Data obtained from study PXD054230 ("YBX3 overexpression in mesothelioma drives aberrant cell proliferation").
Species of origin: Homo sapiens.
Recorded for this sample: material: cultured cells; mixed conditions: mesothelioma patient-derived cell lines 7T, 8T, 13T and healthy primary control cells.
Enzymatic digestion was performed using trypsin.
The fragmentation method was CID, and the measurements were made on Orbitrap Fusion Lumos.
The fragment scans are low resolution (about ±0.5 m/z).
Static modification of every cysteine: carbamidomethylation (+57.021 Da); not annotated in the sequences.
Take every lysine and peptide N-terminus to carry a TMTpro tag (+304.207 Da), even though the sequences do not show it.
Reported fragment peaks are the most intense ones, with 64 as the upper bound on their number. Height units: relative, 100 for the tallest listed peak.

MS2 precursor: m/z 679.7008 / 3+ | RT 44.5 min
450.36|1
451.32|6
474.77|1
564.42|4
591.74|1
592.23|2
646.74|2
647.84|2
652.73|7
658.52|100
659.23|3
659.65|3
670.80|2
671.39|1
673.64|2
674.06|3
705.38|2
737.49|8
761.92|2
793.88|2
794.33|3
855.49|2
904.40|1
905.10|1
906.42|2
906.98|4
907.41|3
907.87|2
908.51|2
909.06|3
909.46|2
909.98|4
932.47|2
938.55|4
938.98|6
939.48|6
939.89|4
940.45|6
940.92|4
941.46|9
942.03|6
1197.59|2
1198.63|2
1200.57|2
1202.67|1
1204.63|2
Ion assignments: {"451.32": "y1", "564.42": "y2", "737.49": "b10++", "793.88": "b11++"}
Interpretation: SRAEAESM(+15.99)YQIK
Chance of being right: 90%
Modified residues: oxidation on M8; Theoretical neutral mass: 2036.0858 Da; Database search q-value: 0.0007; Protein match: Keratin, type II cytoskeletal 8 (KRT8, P05787); Position in protein: 274-285; Precursor neutral mass: 2036.081 Da